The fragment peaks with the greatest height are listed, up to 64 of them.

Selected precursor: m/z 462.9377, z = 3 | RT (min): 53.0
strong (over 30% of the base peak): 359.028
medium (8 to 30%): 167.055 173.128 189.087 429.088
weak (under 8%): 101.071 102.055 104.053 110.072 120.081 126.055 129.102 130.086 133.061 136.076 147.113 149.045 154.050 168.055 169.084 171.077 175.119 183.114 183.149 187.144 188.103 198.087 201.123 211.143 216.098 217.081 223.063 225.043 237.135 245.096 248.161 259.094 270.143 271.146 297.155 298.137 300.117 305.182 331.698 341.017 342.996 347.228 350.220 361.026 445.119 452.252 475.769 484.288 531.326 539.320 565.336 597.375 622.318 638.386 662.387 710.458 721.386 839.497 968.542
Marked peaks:
mz,ion
102.055,imm. E
120.081,imm. F
129.102,y(1)-H2O
130.086,y(1)-NH3
147.113,y(1)
201.123,y(2)-NH3
305.182,y(3)
331.698,y(6)²⁺
452.252,y(4)
539.320,b(5)
565.336,y(5)
638.386,b(6)
662.387,y(6)
Putative peptide: KPAEIVSPLFSAK
Chance of being right: 0.90
Other possibilities: nothing close
Formula: C65H107N15O18 | Calculated monoisotopic mass: 1385.7919 Da | Mass error: -0.4 ppm | Bonds covered: 7 of 12 | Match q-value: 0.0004 | Precursor neutral mass: 1385.791 Da | Residues the ladder does not order: K1-I5, S11-A12

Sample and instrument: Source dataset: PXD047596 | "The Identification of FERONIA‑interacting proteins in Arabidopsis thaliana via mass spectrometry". The sample comes from Arabidopsis thaliana. The digest was prepared with trypsin. Run on Q Exactive HF-X, fragmented with HCD.